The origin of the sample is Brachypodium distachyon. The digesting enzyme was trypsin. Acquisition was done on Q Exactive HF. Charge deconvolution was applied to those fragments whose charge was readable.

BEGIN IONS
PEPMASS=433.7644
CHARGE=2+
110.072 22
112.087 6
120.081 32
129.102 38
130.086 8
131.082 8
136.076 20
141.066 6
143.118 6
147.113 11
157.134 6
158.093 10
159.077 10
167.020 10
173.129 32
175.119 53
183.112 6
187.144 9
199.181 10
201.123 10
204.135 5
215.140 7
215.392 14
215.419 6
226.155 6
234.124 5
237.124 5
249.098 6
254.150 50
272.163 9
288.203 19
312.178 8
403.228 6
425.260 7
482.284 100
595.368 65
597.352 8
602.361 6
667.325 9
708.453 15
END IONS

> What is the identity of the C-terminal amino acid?
Arginine, symbol R.

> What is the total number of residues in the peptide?
Residue count: 8.

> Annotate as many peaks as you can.
110.072 → immonium H
112.087 → immonium R-NH3
131.082 → a2
141.066 → b2-H2O
158.093 → y1-NH3
159.077 → b2
175.119 → y1
187.144 → TL-CO internal
215.140 → TL internal
254.150 → b3-H2O
272.163 → b3
312.178 → y2
425.260 → y3
482.284 → y4
595.368 → y5
708.453 → y6

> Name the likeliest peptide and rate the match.
#1 GTLLGLHR	99%